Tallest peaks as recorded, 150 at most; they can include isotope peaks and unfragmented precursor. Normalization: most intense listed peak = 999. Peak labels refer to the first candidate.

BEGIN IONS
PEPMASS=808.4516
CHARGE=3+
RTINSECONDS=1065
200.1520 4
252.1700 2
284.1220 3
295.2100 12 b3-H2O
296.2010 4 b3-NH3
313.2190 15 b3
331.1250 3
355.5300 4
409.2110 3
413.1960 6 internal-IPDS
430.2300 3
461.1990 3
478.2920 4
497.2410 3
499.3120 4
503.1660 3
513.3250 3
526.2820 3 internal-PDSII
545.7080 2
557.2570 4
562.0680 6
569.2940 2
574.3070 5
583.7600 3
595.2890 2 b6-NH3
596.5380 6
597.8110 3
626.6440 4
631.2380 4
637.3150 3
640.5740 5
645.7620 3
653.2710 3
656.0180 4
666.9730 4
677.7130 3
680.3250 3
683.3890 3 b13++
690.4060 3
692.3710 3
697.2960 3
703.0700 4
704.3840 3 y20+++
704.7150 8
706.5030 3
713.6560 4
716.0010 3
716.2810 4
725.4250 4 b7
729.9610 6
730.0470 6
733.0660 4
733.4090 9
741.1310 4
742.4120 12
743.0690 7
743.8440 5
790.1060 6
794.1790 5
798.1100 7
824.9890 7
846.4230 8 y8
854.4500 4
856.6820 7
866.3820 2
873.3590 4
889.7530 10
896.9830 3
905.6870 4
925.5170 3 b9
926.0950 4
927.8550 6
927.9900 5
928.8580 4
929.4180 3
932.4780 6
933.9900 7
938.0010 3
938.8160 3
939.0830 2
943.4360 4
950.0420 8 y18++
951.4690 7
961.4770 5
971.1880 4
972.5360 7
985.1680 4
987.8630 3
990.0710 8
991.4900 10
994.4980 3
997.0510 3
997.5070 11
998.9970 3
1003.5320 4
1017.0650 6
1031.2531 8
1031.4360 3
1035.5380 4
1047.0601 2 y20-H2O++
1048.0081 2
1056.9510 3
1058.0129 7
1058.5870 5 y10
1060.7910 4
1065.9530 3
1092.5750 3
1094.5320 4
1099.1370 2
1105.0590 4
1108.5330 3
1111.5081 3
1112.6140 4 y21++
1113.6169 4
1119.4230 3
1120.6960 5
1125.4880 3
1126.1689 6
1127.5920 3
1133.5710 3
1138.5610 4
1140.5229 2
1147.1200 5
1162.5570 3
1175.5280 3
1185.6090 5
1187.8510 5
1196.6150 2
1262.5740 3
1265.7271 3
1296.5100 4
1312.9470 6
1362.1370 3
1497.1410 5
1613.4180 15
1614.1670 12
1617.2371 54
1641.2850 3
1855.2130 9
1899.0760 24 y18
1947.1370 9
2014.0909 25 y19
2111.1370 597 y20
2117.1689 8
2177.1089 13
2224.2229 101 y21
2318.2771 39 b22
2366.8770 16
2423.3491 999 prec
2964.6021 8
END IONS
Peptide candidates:
1) AKIPDSIISRGVQVLPRDTASLS - 60%
Precursor neutral mass: 2422.333 Da

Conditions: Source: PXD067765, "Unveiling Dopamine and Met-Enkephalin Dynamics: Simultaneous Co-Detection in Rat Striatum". The biological source of the sample is Rattus norvegicus. Conditions of this sample: material: striatal slice releasate; extract: C18 microbead capture. These peptides were analyzed without prior protease digestion. The instrument in this experiment was timsTOF Pro 2.